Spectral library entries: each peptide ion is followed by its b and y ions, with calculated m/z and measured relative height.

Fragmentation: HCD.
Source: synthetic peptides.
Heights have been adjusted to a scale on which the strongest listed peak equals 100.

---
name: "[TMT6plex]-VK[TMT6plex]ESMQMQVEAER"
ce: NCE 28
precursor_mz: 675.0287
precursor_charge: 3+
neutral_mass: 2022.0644
ms2:
  - [175.119, 86, "y1"]
  - [329.239, 21, "b1"]
  - [343.752, 7, "b2²⁺"]
  - [375.199, 43, "y3"]
  - [408.273, 36, "b3²⁺"]
  - [451.789, 36, "b4²⁺"]
  - [504.241, 14, "y4"]
  - [517.309, 36, "b5²⁺"]
  - [581.339, 100, "b6²⁺"]
  - [603.310, 21, "y5"]
  - [646.859, 50, "b7²⁺"]
  - [710.888, 79, "b8²⁺"]
  - [731.368, 21, "y6"]
  - [760.422, 29, "b9²⁺"]
  - [824.944, 36, "b10²⁺"]
  - [847.924, 21, "y12²⁺"]
  - [860.462, 7, "b11²⁺"]
  - [862.409, 29, "y7"]
  - [924.984, 21, "b12²⁺"]
  - [990.467, 21, "y8"]
  - [1033.612, 7, "b5"]
  - [1121.508, 14, "y9"]
  - [1161.670, 7, "b6"]
  - [1208.540, 21, "y10"]
  - [1337.582, 14, "y11"]

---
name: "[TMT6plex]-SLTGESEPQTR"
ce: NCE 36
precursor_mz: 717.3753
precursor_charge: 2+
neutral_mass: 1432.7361
ms2:
  - [175.119, 41, "y1"]
  - [276.167, 6, "y2"]
  - [317.202, 36, "b1"]
  - [430.286, 22, "b2"]
  - [501.278, 100, "y4"]
  - [531.334, 18, "b3"]
  - [588.355, 5, "b4"]
  - [630.321, 5, "y5"]
  - [804.430, 24, "b6"]
  - [903.417, 12, "y8"]
  - [933.473, 53, "b7"]
  - [1004.464, 17, "y9"]
  - [1117.548, 6, "y10"]
  - [1259.632, 3, "b10"]

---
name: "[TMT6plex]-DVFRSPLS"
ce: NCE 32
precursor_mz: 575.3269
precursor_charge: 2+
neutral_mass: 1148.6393
ms2:
  - [316.187, 29, "y3"]
  - [345.197, 89, "b1"]
  - [374.221, 75, "b4²⁺"]
  - [403.219, 10, "y4"]
  - [417.737, 42, "b5²⁺"]
  - [444.266, 42, "b2"]
  - [466.264, 7, "b6²⁺"]
  - [522.806, 61, "b7²⁺"]
  - [559.320, 11, "y5"]
  - [591.334, 43, "b3"]
  - [706.388, 35, "y6"]
  - [747.435, 10, "b4"]
  - [805.457, 100, "y7"]
  - [834.467, 6, "b5"]

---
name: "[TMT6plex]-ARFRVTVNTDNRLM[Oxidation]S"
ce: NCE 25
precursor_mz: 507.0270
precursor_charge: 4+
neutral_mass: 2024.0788
ms2:
  - [106.050, 7, "y1"]
  - [229.158, 5, "b2²⁺"]
  - [253.085, 6, "y2"]
  - [320.870, 3, "b6³⁺"]
  - [353.892, 3, "b7³⁺"]
  - [366.169, 3, "y3"]
  - [391.907, 22, "b8³⁺"]
  - [425.589, 19, "b9³⁺"]
  - [463.932, 100, "b10³⁺"]
  - [522.270, 3, "y4"]
  - [530.335, 6, "b7²⁺"]
  - [553.980, 19, "b12³⁺"]
  - [587.356, 10, "b8²⁺"]
  - [591.674, 11, "b13³⁺"]
  - [636.313, 30, "y5"]
  - [637.880, 4, "b9²⁺"]
  - [640.686, 23, "b14³⁺"]
  - [695.394, 4, "b10²⁺"]
  - [751.340, 11, "y6"]
  - [852.388, 4, "y7"]

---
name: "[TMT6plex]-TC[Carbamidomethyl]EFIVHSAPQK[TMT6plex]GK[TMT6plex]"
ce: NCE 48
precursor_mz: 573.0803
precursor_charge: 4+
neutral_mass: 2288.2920
ms2:
  - [331.218, 16, "b1"]
  - [376.276, 8, "y1"]
  - [395.781, 5, "y3²⁺"]
  - [433.297, 22, "y2"]
  - [459.810, 4, "y4²⁺"]
  - [491.249, 31, "b2"]
  - [508.337, 38, "y5²⁺"]
  - [543.855, 12, "y6²⁺"]
  - [587.371, 13, "y7²⁺"]
  - [602.305, 2, "b8²⁺"]
  - [620.291, 100, "b3"]
  - [655.901, 3, "y8²⁺"]
  - [705.435, 1, "y9²⁺"]
  - [767.360, 69, "b4"]
  - [790.555, 4, "y3"]
  - [880.444, 24, "b5"]
  - [918.614, 1, "y4"]
  - [979.512, 7, "b6"]
  - [1015.666, 5, "y5"]

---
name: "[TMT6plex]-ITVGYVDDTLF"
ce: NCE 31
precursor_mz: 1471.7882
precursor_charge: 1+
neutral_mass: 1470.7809
ms2:
  - [343.254, 43, "b1"]
  - [444.302, 62, "b2"]
  - [543.370, 52, "b3"]
  - [600.392, 61, "b4"]
  - [763.455, 92, "b5"]
  - [862.524, 46, "b6"]
  - [977.551, 69, "b7"]
  - [1092.578, 100, "b8"]
  - [1129.541, 2, "y10"]
  - [1193.625, 46, "b9"]
  - [1306.709, 25, "b10"]

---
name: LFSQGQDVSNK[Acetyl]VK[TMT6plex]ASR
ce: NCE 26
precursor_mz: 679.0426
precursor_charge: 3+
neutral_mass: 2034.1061
ms2:
  - [175.119, 2, "y1"]
  - [261.160, 21, "b2"]
  - [345.727, 4, "y4²⁺"]
  - [348.192, 7, "b3"]
  - [395.261, 3, "y5²⁺"]
  - [476.250, 1, "b4"]
  - [480.314, 2, "y6²⁺"]
  - [537.335, 3, "y7²⁺"]
  - [580.851, 21, "y8²⁺"]
  - [630.385, 17, "y9²⁺"]
  - [661.330, 2, "b6"]
  - [687.899, 27, "y10²⁺"]
  - [751.928, 18, "y11²⁺"]
  - [780.439, 78, "y12²⁺"]
  - [844.468, 20, "y13²⁺"]
  - [887.488, 4, "b14²⁺"]
  - [887.984, 100, "y14²⁺"]
  - [961.518, 4, "y15²⁺"]

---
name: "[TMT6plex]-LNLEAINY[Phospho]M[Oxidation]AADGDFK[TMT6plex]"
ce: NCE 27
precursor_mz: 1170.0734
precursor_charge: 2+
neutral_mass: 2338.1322
ms2:
  - [343.254, 22, "b1"]
  - [376.276, 44, "y1"]
  - [457.297, 16, "b2"]
  - [523.344, 100, "y2"]
  - [570.381, 21, "b3"]
  - [695.393, 99, "y4"]
  - [699.424, 56, "b4"]
  - [770.461, 28, "b5"]
  - [810.419, 19, "y5"]
  - [881.457, 14, "y6"]
  - [883.545, 34, "b6"]
  - [952.494, 10, "y7"]
  - [997.588, 10, "b7"]
  - [1342.559, 7, "y9"]
  - [1387.653, 8, "b9"]
  - [1456.602, 14, "y10"]
  - [1569.686, 8, "y11"]
  - [1640.723, 15, "y12"]
  - [1644.754, 34, "b12"]
  - [1769.766, 9, "y13"]
  - [1816.803, 15, "b14"]
  - [1996.892, 9, "y15"]